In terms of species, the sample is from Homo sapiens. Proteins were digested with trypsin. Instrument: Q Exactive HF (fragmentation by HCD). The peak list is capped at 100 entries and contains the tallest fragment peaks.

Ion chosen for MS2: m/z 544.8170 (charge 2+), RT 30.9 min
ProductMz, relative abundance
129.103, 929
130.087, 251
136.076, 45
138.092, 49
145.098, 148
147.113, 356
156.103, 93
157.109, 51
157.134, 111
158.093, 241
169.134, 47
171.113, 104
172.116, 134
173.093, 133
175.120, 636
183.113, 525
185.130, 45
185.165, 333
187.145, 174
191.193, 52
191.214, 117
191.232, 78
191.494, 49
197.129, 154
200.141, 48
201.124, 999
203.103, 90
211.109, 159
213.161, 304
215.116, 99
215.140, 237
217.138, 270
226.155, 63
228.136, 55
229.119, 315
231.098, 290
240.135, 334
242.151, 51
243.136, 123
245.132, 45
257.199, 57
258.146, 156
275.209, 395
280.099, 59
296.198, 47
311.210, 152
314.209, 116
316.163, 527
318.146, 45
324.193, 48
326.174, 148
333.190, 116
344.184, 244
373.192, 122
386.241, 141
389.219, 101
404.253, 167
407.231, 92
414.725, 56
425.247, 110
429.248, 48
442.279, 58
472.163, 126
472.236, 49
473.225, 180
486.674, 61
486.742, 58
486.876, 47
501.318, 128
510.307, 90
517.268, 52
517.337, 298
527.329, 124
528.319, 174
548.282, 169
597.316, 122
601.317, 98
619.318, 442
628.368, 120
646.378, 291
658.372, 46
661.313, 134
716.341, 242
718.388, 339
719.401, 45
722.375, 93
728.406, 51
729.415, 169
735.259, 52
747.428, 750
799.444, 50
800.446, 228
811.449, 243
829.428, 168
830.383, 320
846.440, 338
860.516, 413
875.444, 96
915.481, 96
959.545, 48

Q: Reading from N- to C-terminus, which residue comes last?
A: K, that is, lysine.

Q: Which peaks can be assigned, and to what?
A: 147.113 is y1 +K; 275.209 is y2 +K; 404.253 is y3 +E; 517.337 is y4 +I; 646.378 is y5 +E; 747.428 is y6 +T; 860.516 is y7 +I; 229.119 is b2 +EV; 129.103 is y1-H2O; 130.087 is y1-NH3; 257.199 is y2-H2O; 386.241 is y3-H2O; 628.368 is y5-H2O; 729.415 is y6-H2O; 211.109 is b2-H2O; 324.193 is b3-H2O; 201.124 is a2; 314.209 is a3; 326.174 is int. ITE-H2O; 344.184 is int. ITE; 473.225 is int. TEIE

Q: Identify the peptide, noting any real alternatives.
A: EVITEIEKK
Assignment confidence: 0.99

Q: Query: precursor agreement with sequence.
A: Expected m/z 544.8135; deviation +6.4 ppm.